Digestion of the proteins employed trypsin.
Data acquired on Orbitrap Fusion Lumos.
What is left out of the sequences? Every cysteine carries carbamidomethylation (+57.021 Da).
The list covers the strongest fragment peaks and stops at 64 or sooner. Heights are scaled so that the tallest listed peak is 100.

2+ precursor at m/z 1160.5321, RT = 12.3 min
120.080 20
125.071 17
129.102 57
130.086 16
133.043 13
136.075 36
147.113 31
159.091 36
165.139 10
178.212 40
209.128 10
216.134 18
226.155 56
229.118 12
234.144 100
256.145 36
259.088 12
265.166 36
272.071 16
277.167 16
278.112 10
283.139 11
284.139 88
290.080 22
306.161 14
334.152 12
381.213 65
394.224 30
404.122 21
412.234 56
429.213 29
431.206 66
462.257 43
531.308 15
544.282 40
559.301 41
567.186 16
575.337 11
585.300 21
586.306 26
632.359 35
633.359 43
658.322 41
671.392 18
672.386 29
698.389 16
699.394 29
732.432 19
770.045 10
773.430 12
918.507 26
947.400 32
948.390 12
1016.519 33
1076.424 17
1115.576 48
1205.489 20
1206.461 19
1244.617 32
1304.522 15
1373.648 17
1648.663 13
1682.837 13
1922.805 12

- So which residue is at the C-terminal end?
  Lysine, symbol K.

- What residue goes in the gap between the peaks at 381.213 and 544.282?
  The residue matching the gap of 163.069 is tyrosine (Y), residue mass 163.063.

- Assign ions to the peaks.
  immonium F: 120.080
y1-H2O: 129.102
y1-NH3: 130.086
immonium C(cam): 133.043
immonium Y: 136.075
y1: 147.113
immonium W: 159.091
b2-NH3: 209.128
y2-H2O: 216.134
b2: 226.155
internal-EV: 229.118
y2: 234.144
internal-PW-CO: 256.145
internal-EC-H2O: 272.071
internal-NY: 278.112
internal-PW: 284.139
internal-EC: 290.080
internal-WF-CO: 306.161
internal-WF: 334.152
y3: 381.213
b3-H2O: 394.224
internal-CEN: 404.122
b3: 412.234
internal-PWF: 431.206
a4: 531.308
y4: 544.282
b4: 559.301
internal-CENY: 567.186
y5: 658.322
b5: 672.386
b6: 773.430
y7: 947.400
b8: 1016.519
y8: 1076.424
b9: 1115.576
y9: 1205.489
b10: 1244.617
y10: 1304.522
b11: 1373.648
y13: 1648.663
b15-NH3: 1922.805

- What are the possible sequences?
  KPWFLTNEVEECENYFSK - 95%